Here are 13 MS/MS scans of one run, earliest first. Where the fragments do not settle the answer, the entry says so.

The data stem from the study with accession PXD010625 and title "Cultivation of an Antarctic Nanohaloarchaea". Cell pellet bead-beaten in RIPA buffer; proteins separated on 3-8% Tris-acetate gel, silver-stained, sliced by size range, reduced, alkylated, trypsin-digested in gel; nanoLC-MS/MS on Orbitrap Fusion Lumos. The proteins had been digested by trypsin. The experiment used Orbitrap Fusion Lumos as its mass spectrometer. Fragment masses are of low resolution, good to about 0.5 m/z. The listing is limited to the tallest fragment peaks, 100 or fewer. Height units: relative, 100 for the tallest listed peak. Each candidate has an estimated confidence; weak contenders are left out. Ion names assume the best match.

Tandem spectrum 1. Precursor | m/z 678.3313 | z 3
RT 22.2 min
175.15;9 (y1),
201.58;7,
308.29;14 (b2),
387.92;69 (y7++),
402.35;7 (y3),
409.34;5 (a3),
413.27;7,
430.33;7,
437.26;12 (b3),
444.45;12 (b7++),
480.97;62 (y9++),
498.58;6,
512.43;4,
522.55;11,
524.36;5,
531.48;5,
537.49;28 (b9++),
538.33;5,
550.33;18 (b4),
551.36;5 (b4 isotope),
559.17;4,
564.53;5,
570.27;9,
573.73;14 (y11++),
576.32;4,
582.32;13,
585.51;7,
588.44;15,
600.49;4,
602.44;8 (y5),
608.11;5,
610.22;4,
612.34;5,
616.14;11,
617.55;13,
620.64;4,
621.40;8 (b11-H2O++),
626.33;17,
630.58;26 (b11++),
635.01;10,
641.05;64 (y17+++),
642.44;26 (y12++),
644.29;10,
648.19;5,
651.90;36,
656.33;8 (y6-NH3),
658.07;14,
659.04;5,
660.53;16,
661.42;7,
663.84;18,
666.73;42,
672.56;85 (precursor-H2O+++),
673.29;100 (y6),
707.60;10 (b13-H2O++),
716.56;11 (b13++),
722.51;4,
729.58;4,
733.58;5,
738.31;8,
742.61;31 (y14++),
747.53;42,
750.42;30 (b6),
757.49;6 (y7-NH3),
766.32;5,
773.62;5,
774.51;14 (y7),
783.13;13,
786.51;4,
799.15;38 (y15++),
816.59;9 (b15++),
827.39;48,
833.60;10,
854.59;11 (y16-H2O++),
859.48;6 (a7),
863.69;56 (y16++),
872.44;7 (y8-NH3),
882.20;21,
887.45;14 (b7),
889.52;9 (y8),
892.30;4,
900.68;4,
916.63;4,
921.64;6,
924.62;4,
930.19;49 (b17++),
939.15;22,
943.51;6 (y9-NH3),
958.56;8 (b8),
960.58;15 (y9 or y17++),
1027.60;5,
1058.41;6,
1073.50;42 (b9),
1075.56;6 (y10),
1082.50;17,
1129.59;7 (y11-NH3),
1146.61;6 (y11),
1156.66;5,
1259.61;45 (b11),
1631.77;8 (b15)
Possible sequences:
1) LH(cam)ELEAHADADTAAEARR - low, 50%
2) (cam)-LHELEAHADADTAAEARR - very low, 25%
Measured neutral mass: 2031.972 Da

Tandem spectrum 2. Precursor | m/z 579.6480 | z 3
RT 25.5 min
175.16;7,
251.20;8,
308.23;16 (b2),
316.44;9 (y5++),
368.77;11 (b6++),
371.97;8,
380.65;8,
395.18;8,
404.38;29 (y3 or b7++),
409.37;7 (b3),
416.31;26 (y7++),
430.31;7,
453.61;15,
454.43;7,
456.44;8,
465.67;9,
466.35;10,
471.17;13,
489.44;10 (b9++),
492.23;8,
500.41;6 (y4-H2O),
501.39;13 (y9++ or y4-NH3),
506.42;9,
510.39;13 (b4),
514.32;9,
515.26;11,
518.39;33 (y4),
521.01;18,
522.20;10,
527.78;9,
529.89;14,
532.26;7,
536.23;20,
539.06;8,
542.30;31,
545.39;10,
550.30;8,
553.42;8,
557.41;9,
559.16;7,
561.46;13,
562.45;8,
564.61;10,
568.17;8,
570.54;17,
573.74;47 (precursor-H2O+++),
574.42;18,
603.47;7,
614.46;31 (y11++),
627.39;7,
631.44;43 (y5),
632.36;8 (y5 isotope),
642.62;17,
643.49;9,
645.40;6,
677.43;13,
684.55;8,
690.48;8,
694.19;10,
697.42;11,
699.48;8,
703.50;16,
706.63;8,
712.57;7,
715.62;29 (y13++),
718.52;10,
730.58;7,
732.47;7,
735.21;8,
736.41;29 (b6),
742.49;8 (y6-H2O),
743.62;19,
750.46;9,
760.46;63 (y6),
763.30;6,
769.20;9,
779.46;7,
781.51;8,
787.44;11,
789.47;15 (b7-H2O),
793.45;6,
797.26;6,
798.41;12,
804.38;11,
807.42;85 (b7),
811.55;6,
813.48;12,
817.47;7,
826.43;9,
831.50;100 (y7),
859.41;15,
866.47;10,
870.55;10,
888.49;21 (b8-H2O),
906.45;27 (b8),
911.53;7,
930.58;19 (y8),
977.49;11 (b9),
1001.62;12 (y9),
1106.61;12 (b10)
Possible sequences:
1) (cam)-LHTTPEAVAELNTRK - low, 40%
2) LH(cam)TTPEAVAELNTRK - very low, 35%
Measured neutral mass: 1735.922 Da

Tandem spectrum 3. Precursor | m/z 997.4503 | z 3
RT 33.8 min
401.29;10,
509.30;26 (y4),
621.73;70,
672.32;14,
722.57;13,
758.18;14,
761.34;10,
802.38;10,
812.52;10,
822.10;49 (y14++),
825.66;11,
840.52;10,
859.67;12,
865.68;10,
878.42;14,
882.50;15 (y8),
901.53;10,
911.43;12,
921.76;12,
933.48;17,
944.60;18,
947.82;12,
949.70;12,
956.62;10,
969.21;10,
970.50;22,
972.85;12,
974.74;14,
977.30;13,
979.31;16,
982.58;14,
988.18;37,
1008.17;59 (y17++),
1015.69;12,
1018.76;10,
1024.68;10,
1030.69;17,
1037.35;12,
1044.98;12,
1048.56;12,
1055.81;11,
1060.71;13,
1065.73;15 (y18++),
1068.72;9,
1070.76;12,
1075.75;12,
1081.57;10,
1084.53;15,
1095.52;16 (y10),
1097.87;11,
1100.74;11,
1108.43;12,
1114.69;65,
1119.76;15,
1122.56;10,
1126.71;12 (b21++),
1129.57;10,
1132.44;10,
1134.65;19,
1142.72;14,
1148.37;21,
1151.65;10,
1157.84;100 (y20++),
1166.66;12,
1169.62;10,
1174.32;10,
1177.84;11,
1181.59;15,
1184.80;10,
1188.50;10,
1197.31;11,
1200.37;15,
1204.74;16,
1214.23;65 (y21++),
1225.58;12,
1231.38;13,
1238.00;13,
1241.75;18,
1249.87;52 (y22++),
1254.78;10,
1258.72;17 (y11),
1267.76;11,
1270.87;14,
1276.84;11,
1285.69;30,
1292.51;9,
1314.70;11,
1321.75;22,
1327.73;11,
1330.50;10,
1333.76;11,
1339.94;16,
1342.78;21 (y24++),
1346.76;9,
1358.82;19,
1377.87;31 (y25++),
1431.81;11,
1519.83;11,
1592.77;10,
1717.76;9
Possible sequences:
1) AYADAALSPDAWDERVYNVGSNDGNYR selected as M+1 - high, 95%
Measured neutral mass: 2989.329 Da (M+1 peak)

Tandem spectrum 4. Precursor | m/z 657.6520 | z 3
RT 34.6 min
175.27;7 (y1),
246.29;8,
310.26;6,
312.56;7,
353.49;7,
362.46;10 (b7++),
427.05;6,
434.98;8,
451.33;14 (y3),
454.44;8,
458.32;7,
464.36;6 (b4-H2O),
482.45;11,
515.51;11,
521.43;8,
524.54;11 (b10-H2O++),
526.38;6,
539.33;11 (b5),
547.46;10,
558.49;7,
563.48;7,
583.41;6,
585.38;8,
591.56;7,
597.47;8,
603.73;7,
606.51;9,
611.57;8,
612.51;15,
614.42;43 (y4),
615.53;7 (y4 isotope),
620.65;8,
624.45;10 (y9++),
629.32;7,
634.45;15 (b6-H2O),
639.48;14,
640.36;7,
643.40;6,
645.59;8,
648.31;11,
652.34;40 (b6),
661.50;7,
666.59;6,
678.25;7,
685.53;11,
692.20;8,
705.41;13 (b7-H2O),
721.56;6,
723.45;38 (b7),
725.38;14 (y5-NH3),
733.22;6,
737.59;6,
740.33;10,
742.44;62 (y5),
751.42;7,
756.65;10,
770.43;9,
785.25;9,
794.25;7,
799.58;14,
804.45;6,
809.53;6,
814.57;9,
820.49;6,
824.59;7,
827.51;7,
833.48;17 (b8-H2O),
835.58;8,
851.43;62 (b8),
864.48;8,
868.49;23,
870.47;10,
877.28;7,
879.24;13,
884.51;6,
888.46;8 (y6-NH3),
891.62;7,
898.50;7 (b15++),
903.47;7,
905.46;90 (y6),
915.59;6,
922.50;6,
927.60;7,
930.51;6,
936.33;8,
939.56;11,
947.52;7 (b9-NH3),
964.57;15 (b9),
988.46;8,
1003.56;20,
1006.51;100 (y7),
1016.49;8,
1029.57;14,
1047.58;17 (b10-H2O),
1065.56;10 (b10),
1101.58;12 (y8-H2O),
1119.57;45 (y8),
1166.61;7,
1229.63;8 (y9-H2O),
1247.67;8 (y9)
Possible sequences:
1) EHSQGLAQLTYQYFER selected as M+1 - very high, 99%
Measured neutral mass: 1969.934 Da (M+1 peak)

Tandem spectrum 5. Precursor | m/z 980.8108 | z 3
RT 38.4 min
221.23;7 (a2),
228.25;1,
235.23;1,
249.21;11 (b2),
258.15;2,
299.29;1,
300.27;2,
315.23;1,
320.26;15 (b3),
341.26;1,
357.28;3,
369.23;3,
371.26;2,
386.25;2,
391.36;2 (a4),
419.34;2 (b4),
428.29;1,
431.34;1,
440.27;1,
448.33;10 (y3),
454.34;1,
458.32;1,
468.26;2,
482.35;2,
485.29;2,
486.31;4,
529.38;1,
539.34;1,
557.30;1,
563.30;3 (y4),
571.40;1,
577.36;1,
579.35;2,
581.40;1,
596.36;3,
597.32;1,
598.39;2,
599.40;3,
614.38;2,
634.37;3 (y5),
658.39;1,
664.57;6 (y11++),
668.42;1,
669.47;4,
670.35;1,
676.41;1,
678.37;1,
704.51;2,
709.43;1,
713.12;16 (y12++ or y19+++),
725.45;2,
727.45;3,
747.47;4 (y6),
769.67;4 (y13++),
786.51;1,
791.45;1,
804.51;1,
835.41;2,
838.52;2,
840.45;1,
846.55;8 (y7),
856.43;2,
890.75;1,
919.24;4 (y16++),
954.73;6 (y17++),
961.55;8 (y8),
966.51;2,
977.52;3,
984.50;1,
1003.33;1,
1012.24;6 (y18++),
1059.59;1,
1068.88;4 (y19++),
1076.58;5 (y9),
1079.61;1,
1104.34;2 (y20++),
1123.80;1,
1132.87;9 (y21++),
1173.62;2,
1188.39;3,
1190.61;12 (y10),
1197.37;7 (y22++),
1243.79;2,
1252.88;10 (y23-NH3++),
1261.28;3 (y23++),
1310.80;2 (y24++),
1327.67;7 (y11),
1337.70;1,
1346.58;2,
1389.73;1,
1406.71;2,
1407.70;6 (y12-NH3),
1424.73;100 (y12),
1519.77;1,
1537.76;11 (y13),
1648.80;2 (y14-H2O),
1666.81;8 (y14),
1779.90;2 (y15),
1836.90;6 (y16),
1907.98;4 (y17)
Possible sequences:
1) TFAVQEGAIDAGLEIPHNDDVLADWSR selected as M+1 - very high, 99%
Measured neutral mass: 2939.411 Da (M+1 peak)

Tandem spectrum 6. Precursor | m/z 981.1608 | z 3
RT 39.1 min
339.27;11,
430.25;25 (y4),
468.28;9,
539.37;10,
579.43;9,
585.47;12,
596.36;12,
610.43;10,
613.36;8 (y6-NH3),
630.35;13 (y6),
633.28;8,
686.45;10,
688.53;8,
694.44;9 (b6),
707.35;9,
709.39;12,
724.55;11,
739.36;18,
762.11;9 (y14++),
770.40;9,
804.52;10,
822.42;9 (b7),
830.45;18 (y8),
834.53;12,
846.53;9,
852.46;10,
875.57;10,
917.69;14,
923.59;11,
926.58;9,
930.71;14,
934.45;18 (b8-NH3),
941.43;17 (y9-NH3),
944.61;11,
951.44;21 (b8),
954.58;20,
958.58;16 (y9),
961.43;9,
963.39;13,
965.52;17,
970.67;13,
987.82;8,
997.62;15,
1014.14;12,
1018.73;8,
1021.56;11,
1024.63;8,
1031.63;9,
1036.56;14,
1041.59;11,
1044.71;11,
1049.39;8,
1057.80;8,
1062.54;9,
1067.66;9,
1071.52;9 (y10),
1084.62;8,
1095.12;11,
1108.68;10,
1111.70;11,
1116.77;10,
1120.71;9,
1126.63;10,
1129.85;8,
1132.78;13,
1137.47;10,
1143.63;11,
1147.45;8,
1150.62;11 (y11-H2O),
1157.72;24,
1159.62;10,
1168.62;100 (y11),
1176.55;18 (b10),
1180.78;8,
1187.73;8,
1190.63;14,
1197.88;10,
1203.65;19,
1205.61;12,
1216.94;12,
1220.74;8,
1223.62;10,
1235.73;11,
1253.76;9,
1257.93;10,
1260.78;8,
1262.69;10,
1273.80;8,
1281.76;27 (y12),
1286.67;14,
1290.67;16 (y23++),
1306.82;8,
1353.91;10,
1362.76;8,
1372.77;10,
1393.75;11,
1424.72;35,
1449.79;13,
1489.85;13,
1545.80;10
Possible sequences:
1) FVNTMTQEPQIEQLLPLQAEAEPEGK selected as M+1 - very high, 99%
Measured neutral mass: 2940.461 Da (M+1 peak)

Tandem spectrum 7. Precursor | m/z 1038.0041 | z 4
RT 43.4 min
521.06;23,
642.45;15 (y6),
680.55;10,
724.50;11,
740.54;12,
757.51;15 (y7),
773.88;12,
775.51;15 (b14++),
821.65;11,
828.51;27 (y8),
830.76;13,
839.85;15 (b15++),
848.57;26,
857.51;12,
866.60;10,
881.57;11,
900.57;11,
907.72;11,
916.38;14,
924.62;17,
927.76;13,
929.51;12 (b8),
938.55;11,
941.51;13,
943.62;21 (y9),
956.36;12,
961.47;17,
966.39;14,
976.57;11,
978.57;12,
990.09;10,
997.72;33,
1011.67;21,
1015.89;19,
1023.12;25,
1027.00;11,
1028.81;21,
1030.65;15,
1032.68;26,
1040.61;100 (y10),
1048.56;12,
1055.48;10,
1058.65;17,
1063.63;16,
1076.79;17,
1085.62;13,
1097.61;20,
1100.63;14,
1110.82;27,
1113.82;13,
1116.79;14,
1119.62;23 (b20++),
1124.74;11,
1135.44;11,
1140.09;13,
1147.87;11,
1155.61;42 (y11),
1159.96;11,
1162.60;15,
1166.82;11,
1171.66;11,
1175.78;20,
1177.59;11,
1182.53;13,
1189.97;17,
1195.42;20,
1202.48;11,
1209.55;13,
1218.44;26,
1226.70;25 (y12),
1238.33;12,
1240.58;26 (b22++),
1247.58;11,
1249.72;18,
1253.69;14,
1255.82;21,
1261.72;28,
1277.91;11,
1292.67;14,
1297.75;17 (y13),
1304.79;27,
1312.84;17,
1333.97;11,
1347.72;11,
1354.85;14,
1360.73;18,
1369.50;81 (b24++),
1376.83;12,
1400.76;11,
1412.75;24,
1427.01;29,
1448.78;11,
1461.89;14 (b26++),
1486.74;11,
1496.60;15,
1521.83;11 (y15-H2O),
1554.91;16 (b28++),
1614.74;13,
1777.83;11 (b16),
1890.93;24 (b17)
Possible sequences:
1) AELSDHEFTSDTDTEVIPHLIEEELAADPDADLLAAVR selected as M+1 - very high, 99%
Measured neutral mass: 4147.987 Da (M+1 peak)

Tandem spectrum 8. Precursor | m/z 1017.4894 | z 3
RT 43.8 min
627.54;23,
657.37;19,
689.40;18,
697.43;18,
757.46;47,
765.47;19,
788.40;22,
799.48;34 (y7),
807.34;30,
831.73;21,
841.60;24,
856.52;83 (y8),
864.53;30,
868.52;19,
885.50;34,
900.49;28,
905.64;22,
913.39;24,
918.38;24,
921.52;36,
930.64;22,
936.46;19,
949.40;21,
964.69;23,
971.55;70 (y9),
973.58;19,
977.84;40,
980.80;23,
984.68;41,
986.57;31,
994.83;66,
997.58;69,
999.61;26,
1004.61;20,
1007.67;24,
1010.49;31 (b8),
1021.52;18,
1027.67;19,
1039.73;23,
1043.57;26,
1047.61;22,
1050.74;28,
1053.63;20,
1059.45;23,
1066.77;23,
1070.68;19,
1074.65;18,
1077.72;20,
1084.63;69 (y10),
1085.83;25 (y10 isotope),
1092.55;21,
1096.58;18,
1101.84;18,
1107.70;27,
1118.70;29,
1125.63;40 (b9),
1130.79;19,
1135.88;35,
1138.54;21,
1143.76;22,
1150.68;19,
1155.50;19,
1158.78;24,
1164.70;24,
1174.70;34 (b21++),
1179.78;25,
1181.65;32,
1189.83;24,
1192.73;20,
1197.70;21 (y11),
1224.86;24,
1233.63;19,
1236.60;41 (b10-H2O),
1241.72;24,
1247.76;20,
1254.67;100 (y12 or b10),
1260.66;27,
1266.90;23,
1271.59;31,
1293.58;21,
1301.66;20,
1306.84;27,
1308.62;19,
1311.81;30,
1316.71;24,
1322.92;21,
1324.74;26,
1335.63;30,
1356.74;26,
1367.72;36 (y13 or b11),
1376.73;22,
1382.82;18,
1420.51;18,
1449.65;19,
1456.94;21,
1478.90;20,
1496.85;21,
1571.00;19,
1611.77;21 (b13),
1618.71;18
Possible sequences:
1) FAVNC(cam)RFDDEIEDALGILDGPAVELDR selected as M+1 - very high, 99%
Measured neutral mass: 3049.446 Da (M+1 peak)

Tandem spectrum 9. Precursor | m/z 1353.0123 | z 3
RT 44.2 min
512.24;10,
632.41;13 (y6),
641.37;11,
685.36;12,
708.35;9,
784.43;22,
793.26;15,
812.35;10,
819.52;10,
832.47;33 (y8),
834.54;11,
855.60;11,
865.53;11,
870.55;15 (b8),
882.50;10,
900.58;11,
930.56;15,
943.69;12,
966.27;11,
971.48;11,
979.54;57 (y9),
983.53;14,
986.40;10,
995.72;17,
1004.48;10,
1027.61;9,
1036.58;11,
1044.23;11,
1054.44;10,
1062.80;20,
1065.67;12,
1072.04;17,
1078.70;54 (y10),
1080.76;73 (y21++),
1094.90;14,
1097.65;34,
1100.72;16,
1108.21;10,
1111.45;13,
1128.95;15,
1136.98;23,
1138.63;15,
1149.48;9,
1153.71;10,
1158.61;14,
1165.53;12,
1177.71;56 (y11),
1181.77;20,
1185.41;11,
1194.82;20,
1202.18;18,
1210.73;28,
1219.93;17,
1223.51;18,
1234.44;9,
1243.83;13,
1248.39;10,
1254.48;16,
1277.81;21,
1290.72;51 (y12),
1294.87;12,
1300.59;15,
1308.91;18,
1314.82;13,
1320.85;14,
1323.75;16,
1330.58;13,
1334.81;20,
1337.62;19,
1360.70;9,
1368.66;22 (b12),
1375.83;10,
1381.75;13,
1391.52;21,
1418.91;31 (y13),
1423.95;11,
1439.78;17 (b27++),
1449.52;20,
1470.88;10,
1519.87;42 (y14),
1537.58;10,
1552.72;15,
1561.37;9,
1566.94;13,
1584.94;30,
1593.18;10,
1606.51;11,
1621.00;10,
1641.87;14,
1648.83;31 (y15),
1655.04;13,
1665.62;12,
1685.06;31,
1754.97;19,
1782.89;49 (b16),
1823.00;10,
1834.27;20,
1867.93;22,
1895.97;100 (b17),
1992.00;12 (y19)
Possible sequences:
1) DLDLNDPSNRIDESVVLPAGTGQETQIVVFAEGETAVR selected as M+2 - high, 90%
Measured neutral mass: 4056.015 Da (M+2 peak)

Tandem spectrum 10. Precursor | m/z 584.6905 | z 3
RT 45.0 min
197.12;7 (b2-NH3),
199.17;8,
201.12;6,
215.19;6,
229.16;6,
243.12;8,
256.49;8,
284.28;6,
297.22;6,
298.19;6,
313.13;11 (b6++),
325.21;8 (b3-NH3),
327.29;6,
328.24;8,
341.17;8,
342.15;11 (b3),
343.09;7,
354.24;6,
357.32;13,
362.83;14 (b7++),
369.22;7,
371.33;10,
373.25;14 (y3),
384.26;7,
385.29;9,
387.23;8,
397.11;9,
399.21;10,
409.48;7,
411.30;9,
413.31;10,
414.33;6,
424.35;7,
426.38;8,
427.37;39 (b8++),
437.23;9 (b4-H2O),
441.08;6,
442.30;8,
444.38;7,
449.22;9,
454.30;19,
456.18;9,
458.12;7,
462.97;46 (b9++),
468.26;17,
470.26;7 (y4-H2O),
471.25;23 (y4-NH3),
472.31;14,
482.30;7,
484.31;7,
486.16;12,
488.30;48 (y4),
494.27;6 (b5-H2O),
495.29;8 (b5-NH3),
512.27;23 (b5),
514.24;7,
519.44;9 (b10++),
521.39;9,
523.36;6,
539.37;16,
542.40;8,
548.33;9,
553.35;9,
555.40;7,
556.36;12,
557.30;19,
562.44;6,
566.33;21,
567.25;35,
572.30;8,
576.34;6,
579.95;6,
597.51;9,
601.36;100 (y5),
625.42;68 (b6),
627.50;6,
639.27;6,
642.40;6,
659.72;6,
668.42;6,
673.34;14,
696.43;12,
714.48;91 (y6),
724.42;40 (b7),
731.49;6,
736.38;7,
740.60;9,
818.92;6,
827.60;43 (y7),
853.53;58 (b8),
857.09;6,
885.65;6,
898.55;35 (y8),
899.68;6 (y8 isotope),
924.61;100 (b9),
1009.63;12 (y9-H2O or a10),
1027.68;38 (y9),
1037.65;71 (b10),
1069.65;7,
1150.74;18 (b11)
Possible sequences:
1) RGQIGLVEALLLDVVR selected as M+1 - very high, 99%
Measured neutral mass: 1751.050 Da (M+1 peak)

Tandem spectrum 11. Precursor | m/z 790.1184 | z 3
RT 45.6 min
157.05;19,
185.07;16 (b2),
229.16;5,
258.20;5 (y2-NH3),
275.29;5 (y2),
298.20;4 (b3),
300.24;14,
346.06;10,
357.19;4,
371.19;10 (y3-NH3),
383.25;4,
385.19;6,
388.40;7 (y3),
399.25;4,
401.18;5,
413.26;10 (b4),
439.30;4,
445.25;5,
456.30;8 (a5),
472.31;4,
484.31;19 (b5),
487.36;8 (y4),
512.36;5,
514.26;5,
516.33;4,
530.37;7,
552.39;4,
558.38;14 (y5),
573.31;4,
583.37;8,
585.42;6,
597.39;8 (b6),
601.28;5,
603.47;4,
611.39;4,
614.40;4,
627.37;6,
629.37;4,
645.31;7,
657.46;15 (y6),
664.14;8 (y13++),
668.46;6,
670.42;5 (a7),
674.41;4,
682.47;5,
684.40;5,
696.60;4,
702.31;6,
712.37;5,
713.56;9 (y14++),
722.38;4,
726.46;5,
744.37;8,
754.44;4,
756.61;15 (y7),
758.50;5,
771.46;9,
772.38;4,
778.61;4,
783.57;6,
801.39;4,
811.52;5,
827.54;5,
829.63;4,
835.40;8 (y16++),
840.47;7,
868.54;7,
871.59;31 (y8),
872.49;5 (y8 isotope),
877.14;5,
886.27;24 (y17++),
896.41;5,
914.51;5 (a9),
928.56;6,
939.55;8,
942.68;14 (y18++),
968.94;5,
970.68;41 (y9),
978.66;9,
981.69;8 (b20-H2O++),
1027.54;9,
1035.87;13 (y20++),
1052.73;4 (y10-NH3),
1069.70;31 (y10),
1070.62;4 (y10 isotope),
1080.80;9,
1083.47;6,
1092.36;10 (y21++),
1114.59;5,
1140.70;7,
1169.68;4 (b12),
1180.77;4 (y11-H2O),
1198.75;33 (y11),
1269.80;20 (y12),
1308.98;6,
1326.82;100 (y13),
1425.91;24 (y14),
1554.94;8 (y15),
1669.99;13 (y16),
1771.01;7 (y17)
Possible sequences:
1) AILDALTDEVGAEVVDVVAVIKK selected as M+1 - very high, 99%
Measured neutral mass: 2367.333 Da (M+1 peak)

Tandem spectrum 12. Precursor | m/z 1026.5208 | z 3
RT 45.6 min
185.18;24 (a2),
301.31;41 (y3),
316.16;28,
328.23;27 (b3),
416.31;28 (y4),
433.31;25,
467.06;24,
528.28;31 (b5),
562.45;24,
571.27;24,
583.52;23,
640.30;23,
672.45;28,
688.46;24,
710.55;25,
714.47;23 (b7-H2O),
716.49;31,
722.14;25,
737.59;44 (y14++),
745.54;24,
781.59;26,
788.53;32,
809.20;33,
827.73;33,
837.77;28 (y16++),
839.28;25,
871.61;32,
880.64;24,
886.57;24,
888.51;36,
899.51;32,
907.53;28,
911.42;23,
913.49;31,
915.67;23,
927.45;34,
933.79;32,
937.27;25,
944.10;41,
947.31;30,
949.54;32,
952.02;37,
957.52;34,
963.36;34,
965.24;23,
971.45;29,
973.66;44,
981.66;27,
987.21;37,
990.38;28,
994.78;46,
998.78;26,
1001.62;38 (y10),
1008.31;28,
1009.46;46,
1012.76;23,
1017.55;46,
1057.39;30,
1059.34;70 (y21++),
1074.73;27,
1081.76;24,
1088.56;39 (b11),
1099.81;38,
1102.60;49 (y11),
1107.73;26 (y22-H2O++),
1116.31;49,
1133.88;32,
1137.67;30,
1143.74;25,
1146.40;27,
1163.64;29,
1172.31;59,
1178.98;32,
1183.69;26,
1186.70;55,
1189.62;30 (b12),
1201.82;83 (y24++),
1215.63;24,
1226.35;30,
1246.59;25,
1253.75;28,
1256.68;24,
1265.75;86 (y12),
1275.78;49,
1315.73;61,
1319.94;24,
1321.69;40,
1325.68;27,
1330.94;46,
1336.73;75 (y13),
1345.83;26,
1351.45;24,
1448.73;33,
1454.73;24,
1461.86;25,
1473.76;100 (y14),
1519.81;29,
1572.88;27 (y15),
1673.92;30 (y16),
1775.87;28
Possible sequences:
1) VLDAEFGIDAGTLTTVHAYTGSQSLIDGPK selected as M+1 - very high, 99%
Measured neutral mass: 3076.541 Da (M+1 peak)

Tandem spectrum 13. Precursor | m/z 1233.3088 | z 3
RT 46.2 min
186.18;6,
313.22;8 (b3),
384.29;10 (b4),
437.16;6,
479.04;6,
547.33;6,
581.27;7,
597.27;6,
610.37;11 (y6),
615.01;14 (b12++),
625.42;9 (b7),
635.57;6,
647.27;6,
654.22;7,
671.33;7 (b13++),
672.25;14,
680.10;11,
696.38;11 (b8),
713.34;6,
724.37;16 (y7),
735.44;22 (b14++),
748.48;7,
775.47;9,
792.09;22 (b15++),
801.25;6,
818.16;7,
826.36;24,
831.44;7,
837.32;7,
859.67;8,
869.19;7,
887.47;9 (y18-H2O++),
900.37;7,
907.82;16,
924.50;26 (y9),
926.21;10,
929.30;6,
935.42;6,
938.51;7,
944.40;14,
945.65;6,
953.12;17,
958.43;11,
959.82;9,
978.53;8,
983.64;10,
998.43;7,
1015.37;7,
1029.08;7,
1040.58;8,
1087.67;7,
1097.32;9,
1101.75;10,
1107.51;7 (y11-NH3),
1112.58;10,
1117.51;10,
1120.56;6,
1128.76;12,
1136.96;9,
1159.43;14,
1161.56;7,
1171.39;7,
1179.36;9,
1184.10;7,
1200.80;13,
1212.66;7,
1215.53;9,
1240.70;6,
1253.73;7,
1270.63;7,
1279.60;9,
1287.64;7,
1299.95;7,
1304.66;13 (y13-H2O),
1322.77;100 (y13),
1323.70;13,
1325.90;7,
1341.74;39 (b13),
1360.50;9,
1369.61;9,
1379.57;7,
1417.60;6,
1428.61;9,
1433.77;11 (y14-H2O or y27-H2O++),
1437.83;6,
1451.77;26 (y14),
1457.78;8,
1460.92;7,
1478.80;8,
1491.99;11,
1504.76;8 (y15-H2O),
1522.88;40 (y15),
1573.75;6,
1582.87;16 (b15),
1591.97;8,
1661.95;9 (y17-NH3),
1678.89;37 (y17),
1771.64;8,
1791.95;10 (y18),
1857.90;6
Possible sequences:
1) NVVAAGLADKC(cam)EIQISYAIGVAEPTSISINTFGTGK selected as M+3 - very high, 99%
Measured neutral mass: 3696.905 Da (M+3 peak)